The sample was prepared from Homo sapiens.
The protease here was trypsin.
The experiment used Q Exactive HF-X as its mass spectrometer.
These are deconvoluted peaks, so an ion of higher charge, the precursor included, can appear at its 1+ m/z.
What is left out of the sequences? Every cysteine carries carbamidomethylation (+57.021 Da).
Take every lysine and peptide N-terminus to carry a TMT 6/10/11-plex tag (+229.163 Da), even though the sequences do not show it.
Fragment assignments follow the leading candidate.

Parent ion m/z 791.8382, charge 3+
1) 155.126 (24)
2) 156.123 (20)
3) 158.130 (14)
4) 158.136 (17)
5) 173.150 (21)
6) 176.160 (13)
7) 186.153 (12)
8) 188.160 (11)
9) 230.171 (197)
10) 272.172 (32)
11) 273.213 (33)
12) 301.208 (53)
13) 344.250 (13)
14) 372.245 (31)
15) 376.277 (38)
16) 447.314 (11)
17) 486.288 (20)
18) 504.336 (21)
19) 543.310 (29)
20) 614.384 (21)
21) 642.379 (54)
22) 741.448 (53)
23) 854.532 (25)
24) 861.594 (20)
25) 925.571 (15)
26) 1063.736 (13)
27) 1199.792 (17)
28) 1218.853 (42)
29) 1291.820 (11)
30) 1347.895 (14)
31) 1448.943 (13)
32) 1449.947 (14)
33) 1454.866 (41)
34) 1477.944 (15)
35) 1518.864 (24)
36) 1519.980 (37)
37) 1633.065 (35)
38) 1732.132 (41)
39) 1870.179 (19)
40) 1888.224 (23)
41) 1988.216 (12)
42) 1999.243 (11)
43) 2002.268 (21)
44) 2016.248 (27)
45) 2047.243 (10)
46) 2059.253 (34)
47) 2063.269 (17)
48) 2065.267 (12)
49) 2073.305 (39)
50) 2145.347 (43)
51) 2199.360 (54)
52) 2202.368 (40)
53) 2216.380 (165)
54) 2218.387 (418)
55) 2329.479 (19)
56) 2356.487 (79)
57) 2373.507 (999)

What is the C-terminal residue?
Lysine, written K.

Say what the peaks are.
230.17	cleaved tag
273.21	a1
301.21	b1
344.25	a2
372.25	b2
376.28	y1
486.29	b3
504.34	y2
543.31	b4
614.38	a5
642.38	b5
741.45	b6
854.53	b7
861.59	y3
925.57	b8
1218.85	y4
1347.90	y5
1448.94	y6
1449.95	y6 iso1
1519.98	y7
1633.07	y8
1732.13	y9
1870.18	b12
1888.22	y11
2002.27	y12
2073.31	y13
2373.51	precursor

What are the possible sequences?
AANGVVLATEKKQK
ID confidence: 0.99

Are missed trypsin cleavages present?
2 in total, after K11 and K12.